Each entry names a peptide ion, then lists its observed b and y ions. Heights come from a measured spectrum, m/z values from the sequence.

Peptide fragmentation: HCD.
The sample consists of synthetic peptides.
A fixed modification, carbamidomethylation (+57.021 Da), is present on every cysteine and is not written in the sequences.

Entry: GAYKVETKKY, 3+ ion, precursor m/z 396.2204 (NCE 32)
129.0659:57.0 b2
182.0812:32.0 y1
270.1630:19.0 y4²⁺
310.1761:82.0 y2
438.2711:24.0 y3
448.2660:100.0 y7²⁺
529.7977:63.0 y8²⁺
539.3188:25.0 y4
668.3614:44.0 y5
767.4298:92.0 y6
895.5247:22.0 y7

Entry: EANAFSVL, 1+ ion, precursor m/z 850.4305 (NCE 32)
201.0870:12.5 b2
231.1703:11.2 y2
315.1299:100.0 b3
386.1670:91.3 b4
533.2354:21.3 b5
620.2675:16.2 b6
719.3359:8.8 b7

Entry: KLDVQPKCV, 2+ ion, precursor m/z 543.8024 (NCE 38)
118.0863:3.3 y1
242.1863:10.0 b2
278.1169:95.0 y2
357.2133:18.3 b3
406.2119:20.0 y3
485.2629:10.0 b8²⁺
503.2646:100.0 y4
584.3402:23.3 b5
631.3232:5.0 y5
681.3930:6.7 b6
730.3916:3.3 y6
809.4880:6.7 b7
845.4186:10.0 y7
958.5026:6.7 y8